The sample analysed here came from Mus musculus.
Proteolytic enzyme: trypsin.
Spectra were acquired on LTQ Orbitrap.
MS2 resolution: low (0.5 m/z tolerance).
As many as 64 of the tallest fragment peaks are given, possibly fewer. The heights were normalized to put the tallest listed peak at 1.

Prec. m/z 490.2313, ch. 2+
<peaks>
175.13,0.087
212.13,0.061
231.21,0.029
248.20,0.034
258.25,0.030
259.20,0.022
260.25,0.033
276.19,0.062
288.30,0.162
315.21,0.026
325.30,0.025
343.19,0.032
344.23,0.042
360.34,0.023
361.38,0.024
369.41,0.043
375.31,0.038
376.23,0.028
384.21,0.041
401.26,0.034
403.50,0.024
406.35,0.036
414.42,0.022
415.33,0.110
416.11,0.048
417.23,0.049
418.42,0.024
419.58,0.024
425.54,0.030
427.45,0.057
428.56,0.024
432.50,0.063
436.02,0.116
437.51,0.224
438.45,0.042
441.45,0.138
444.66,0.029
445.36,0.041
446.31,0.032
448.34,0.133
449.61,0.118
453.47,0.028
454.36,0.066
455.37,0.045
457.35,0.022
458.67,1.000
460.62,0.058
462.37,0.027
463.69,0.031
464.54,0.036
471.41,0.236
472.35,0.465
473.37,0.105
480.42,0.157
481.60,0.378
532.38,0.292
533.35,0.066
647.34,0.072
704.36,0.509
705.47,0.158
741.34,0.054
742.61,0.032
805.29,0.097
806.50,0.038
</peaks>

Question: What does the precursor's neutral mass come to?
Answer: M = (m/z − 1.00728) × 2 = 978.448 Da.

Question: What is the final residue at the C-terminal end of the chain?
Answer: Arginine, R.

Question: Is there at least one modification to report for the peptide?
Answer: Yes, it bears oxidation on M1 and carbamidomethylation on H6.

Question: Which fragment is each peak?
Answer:
m/z 175.13: y1
m/z 532.38: y3
m/z 647.34: y4
m/z 704.36: y5
m/z 276.19: b2
m/z 448.34: b4
m/z 805.29: b6
m/z 258.25: b2-H2O
m/z 315.21: b3-H2O
m/z 248.20: a2
m/z 481.60: prec-H2O++
m/z 533.35: y3 13C
m/z 705.47: y5 13C

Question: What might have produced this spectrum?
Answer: {"M[+15.9949]KGDYH[+57.0215]R": "fairly confident, 90%"}

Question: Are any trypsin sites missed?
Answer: Count: 1. Location: after K2.

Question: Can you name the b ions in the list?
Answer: b2, b4 and b6.

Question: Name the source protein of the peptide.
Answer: 14-3-3 protein epsilon (Ywhae, P62259), residues 124 to 130.